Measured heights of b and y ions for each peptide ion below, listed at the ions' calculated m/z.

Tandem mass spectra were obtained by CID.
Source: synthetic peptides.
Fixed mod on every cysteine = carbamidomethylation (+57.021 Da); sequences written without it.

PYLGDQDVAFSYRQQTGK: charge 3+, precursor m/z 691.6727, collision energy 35
204.1343 2 y2
217.1239 1 y4^2
261.1234 90 b2
281.1532 1 y5^2
305.1819 5 y3
359.2037 2 y6^2
374.2074 35 b3
431.2289 6 b4
433.2405 4 y4
440.7354 5 y7^2
484.2514 9 y8^2
546.2559 35 b5
557.7856 8 y9^2
561.2991 5 y5
593.3042 19 y10^2
642.8384 71 y11^2
674.3144 31 b6
700.3519 15 y12^2
717.4002 7 y6
764.3812 73 y13^2
789.3414 16 b7
820.8888 3 b14^2
821.8947 64 y14^2
850.4053 584 y15^2
880.4636 10 y7
884.9181 9 b15^2
888.4098 7 b8
906.9474 999 y16^2
935.4420 6 b16^2
959.4469 6 b9
963.9527 8 b17^2
967.4955 16 y8
988.4791 190 y17^2
1106.5153 3 b10
1114.5640 9 y9
1185.6011 8 y10
1193.5474 1 b11
1284.6696 8 y11
1356.6107 1 b12
1399.6964 2 y12

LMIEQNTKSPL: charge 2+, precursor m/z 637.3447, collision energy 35
229.1547 571 y2
245.1318 117 b2
316.1867 355 y3
330.1898 5 y6^2
358.2159 39 b3
444.2816 92 y4
479.7549 5 b8^2
487.2585 43 b4
515.2824 215 y9^2
523.2710 55 b9^2
545.3293 78 y5
571.7974 795 b10^2
580.8026 246 y10^2
615.3171 233 b5
659.3723 60 y6
729.3600 30 b6
787.4308 78 y7
830.4077 111 b7
916.4734 139 y8
958.5026 396 b8
1029.5575 143 y9
1045.5347 999 b9
1142.5874 19 b10
1160.5980 6 y10

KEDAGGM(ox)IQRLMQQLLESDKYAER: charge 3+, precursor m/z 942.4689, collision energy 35
304.1616 32 y2
353.1472 30 b7^2
373.1718 84 b3
375.1987 59 y3
391.1956 15 y6^2
434.7116 7 y7^2
444.2089 31 b4
499.2329 22 y8^2
501.2303 64 b5
538.2620 140 y4
558.2518 45 b6
608.3112 66 b11^2
612.3170 110 y10^2
666.3569 504 y5
676.3463 79 y11^2
705.2872 79 b7
740.3755 164 y12^2
781.3839 165 y6
801.8900 130 b14^2
805.8958 166 y13^2
818.3713 329 b8
858.4320 504 b15^2
862.4378 191 y14^2
868.4159 527 y7
914.9741 999 b16^2
940.4883 2 y15^2
946.4299 55 b9
979.4954 238 b17^2
997.4585 430 y8
1004.5176 191 y16^2
1061.0597 223 y17^2
1080.5248 412 b19^2
1102.5310 129 b10
1110.5426 496 y9
1134.5774 109 y18^2
1144.5723 187 b20^2
1163.0881 90 y19^2
1191.5989 268 y20^2
1215.6150 52 b11
1223.6266 185 y10
1226.1040 94 b21^2
1227.1174 320 y21^2
1261.6226 90 b22^2
1284.6309 369 y22^2
1326.1438 299 b23^2
1346.6555 86 b12
1349.1522 238 y23^2
1351.6852 76 y11
1474.7141 35 b13
1479.7438 33 y12
1602.7727 2 b14
1610.7843 35 y13
1715.8567 14 b15
1723.8683 21 y14
1828.9408 10 b16
1957.9834 2 b17

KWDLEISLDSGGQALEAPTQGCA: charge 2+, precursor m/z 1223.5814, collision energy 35
430.2085 29 b3
435.1656 35 y4
536.2133 72 y5
543.2925 71 b4
622.8115 41 b11^2
633.2661 494 y6
651.3223 48 b12^2
672.3351 78 b5
704.3032 396 y7
715.3515 76 b13^2
750.8701 61 b14^2
785.4192 178 b6
807.4121 17 b15^2
833.3458 268 y8
871.9334 48 b16^2
872.4512 94 b7
907.4520 83 b17^2
946.4299 531 y9
955.9783 127 b18^2
985.5353 215 b8
1006.5022 143 b19^2
1017.4670 225 y10
1070.5315 133 b20^2
1099.0422 157 b21^2
1100.5623 598 b9
1145.5255 158 y11
1179.0575 999 b22^2
1187.5942 449 b10
1202.5470 145 y12
1244.6157 31 b11
1259.5685 85 y13
1301.6372 51 b12
1346.6005 281 y14
1461.6274 263 y15
1500.7329 172 b14
1574.7115 79 y16
1613.8170 249 b15
1661.7435 173 y17
1742.8595 356 b16
1774.8276 67 y18
1813.8967 571 b17
1903.8702 28 y19
1910.9495 178 b18

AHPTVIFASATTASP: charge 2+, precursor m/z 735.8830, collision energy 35
209.1033 5 b2
274.1397 9 y3
375.1874 1 y4
407.2037 6 b4
419.2345 3 b8^2
476.2351 59 y5
498.2691 19 b10^2
506.2722 32 b5
547.2722 31 y6
548.7929 28 b11^2
599.3168 92 b12^2
619.3562 159 b6
634.8353 220 b13^2
678.3513 999 b14^2
700.3644 48 y14^2
705.3414 150 y8
766.4246 86 b7
837.4617 85 b8
852.4098 127 y9
924.4938 45 b9
965.4938 42 y10
995.5309 145 b10
1064.5623 7 y11
1096.5786 61 b11
1197.6262 20 b12
1262.6627 12 y13
1268.6633 209 b13
1355.6954 180 b14

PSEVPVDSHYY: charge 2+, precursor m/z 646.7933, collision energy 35
182.0812 3 y1
185.0921 16 b2
314.1347 168 b3
345.1445 43 y2
392.1690 10 y6^2
413.2031 371 b4
440.6954 9 y7^2
474.7247 54 b9^2
482.2034 29 y3
490.2296 24 y8^2
510.2558 17 b5
554.7509 40 y9^2
556.2563 337 b10^2
569.2354 148 y4
598.2669 5 y10^2
609.3243 30 b6
684.2624 51 y5
724.3512 117 b7
783.3308 18 y6
811.3832 12 b8
880.3835 999 y7
948.4421 73 b9
979.4520 74 y8
1108.4945 54 y9
1111.5055 14 b10
1195.5266 27 y10

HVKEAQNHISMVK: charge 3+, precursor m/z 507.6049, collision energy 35
147.1128 35 y1
183.1184 11 b3^2
189.1145 6 y3^2
232.6305 4 y4^2
237.1346 250 b2
246.1812 44 y2
283.1583 10 b5^2
289.1725 9 y5^2
347.1876 20 b6^2
357.7020 62 y6^2
365.2296 25 b3
377.2217 33 y3
404.2090 21 b7^2
414.7234 87 y7^2
464.2537 273 y4
472.7385 180 b8^2
494.2722 69 b4
514.2713 52 y9^2
529.2805 196 b9^2
565.3093 35 b5
572.7965 106 b10^2
577.3378 175 y5
578.7926 90 y10^2
638.3168 351 b11^2
642.8401 999 y11^2
687.8510 631 b12^2
692.3743 419 y12^2
693.3679 87 b6
714.3967 86 y6
807.4108 33 b7
828.4396 56 y7
944.4697 5 b8
956.4982 4 y8
1027.5353 22 y9
1057.5537 1 b9
1144.5858 1 b10
1156.5779 15 y10

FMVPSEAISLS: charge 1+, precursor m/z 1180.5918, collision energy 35
419.2500 2 y4
475.2374 4 b4
490.2871 4 y5
562.2694 41 b5
619.3297 8 y6
691.3120 80 b6
706.3618 2 y7
762.3491 210 b7
803.4146 505 y8
875.4332 368 b8
902.4829 89 y9
962.4652 250 b9
1033.5234 18 y10
1075.5492 999 b10

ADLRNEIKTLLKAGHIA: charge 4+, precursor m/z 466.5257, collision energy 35
170.6026 1 y3^2
187.0713 19 b2
199.1133 1 y4^2
199.4553 1 y6^3
203.1390 29 y2
234.6319 22 y5^2
237.1500 1 y7^3
298.6794 17 y6^2
300.1554 6 b3
314.1785 2 b8^3
340.1979 8 y3
350.1747 11 b6^2
351.2256 27 y10^3
355.2214 8 y7^2
388.9203 234 y11^3
397.2194 29 y4
406.7167 7 b7^2
411.7634 8 y8^2
423.2505 9 b11^3
456.2565 41 b4
462.2873 1 y9^2
468.2565 1 y5
470.7642 6 b8^2
489.6278 10 b13^3
508.6350 11 b14^3
521.2880 29 b9^2
521.9825 15 y14^3
526.3348 59 y10^2
554.3213 999 b15^3
559.6772 98 y15^3
570.2994 9 b5
577.8300 43 b10^2
582.8768 25 y11^2
592.0160 62 b16^3
596.3515 28 y6
598.0195 101 y16^3
634.3721 41 b11^2
647.3981 3 y12^2
698.4196 21 b12^2
699.3420 133 b6
704.4196 2 y13^2
709.4355 12 y7
762.4489 8 b14^2
782.4701 1 y14^2
812.4261 71 b7
822.5196 4 y8
896.5256 1 y16^2
923.5673 6 y9
940.5211 16 b8
1041.5687 1 b9
1051.6622 1 y10
1154.6528 1 b10
1164.7463 1 y11

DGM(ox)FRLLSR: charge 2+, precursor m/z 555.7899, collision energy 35
173.0557 1 b2
175.1190 12 y1
262.1510 11 y2
312.1339 1 b5^2
320.0911 4 b3
322.7137 5 y5^2
375.2350 14 y3
396.2480 12 y6^2
425.2180 3 b7^2
468.7340 10 b8^2
488.3191 31 y4
498.2764 999 y8^2
623.2606 8 b5
644.4202 4 y5
736.3447 23 b6
791.4886 1 y6
849.4287 18 b7
936.4608 26 b8
938.5240 1 y7
995.5455 1 y8

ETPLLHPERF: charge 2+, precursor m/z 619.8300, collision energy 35
231.0975 18 b2
322.1874 28 y2
328.1503 14 b3
343.1745 37 y5^2
346.1923 3 b6^2
399.7165 47 y6^2
441.2344 47 b4
451.2299 28 y3
456.2585 31 y7^2
459.2400 29 b8^2
504.7849 999 y8^2
537.2905 367 b9^2
548.2827 499 y4
554.3184 87 b5
555.3087 222 y9^2
685.3416 411 y5
691.3774 137 b6
788.4301 11 b7
798.4257 102 y6
911.5098 22 y7
917.4727 14 b8
1008.5625 71 y8
1073.5739 32 b9
1109.6102 6 y9

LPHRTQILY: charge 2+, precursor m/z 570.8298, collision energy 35
303.1795 1 b5^2
397.2320 1 y6^2
408.2493 10 y3
480.2929 999 b8^2
504.3041 30 b4
514.2878 303 y8^2
536.3079 7 y4
605.3518 14 b5
637.3555 32 y5
733.4104 88 b6
793.4567 71 y6
846.4944 180 b7
930.5156 104 y7
959.5785 33 b8
1027.5684 7 y8